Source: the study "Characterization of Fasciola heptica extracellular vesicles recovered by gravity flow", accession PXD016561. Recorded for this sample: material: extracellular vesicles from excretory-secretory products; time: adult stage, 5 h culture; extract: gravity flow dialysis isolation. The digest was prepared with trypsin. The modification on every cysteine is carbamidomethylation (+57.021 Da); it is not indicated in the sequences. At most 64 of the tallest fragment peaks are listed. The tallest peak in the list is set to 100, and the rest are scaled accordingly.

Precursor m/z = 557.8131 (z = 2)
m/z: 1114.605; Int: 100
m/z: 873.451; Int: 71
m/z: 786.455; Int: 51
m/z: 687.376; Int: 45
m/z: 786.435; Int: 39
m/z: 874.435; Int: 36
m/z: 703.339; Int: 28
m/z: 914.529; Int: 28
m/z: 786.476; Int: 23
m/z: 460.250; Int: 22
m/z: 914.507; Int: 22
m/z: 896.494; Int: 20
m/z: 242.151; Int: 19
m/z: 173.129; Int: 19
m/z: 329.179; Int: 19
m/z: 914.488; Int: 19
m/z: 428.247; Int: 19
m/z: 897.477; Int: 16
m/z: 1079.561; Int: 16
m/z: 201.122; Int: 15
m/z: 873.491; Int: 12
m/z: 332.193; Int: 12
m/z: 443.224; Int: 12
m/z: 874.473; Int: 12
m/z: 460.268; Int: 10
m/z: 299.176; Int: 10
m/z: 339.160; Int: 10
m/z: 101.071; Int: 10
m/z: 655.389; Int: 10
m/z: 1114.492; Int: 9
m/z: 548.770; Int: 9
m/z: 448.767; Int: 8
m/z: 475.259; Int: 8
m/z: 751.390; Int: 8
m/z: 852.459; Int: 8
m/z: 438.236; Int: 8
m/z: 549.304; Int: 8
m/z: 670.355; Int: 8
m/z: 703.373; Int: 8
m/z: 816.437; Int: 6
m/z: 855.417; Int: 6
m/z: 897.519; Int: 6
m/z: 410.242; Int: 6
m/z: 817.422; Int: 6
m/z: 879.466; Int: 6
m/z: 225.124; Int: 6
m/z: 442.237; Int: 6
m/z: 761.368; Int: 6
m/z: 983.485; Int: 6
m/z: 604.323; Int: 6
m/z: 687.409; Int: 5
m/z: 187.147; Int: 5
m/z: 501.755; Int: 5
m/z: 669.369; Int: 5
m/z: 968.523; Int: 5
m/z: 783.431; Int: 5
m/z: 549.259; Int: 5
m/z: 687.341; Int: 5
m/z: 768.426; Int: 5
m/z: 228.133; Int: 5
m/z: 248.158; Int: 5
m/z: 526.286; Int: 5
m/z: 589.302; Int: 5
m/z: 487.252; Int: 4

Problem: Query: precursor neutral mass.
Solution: (m/z − 1.00728) × 2 = 1113.612 Da.

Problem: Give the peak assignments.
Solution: 332.193 -> y3, 460.250 -> y4, 687.376 -> y6, 786.455 -> y7, 914.507 -> y8, 201.122 -> b2, 329.179 -> b3, 428.247 -> b4, 655.389 -> b6, 783.431 -> b7, 897.477 -> b8, 968.523 -> b9, 442.237 -> y4-H2O, 443.224 -> y4-NH3, 670.355 -> y6-NH3, 410.242 -> b4-H2O, 879.466 -> b8-H2O, 173.129 -> a2, 549.304 -> precursor-NH3++, 101.071 -> imm. Q

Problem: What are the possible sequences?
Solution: SLQVQVQNAK (almost certain, 99%)

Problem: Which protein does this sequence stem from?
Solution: Adaptor protein pacsin (D915_001138, A0A4E0RQB9), residues 169 to 178.

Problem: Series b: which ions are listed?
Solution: b2, b3, b4, b6, b7, b8 and b9.